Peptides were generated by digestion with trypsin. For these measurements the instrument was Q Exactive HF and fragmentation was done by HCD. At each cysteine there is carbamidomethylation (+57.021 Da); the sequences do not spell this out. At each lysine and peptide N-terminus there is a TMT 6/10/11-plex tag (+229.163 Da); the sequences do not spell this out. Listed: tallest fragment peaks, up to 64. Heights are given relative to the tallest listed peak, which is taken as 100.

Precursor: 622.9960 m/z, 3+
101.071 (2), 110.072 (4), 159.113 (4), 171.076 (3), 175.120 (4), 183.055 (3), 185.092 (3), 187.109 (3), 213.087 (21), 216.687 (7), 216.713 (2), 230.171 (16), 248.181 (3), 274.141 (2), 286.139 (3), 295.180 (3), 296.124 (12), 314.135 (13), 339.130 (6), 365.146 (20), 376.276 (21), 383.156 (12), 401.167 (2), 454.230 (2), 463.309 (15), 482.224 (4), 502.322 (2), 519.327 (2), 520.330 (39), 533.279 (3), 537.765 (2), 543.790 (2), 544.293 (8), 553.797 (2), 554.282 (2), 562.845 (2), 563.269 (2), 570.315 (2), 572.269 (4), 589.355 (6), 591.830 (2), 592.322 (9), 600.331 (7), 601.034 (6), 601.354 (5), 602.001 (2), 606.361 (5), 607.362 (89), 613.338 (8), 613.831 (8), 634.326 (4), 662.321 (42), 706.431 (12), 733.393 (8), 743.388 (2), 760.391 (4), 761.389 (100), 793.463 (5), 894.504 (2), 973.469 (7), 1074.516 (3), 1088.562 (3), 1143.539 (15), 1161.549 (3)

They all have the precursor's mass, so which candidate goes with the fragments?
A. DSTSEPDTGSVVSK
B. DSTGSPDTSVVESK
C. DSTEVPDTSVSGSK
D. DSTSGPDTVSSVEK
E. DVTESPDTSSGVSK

Answer C: DSTEVPDTSVSGSK. Counting the matched b and y ions gives 3 for A, 3 for B, 14 for C, 2 for D and 10 for E.

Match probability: 99%
Annotated peaks: 376.276 is y1, 463.309 is y2, 520.330 is y3, 607.362 is y4, 706.431 is y5, 793.463 is y6, 894.504 is y7, 553.797 is y9^2, 533.279 is b3, 662.321 is b4, 761.389 is b5, 973.469 is b7, 1074.516 is b8, 1161.549 is b9, 502.322 is y3-H2O, 589.355 is y4-H2O, 295.180 is y4-H2O^2, 1143.539 is b9-H2O, 634.326 is a4, 733.393 is a5, 159.113 is internal-SV-CO, 185.092 is internal-PD-CO, 187.109 is internal-SV, 213.087 is internal-PD, 274.141 is internal-SVS, 296.124 is internal-PDT-H2O, 314.135 is internal-PDT, 401.167 is internal-PDTS, 230.171 is intact tag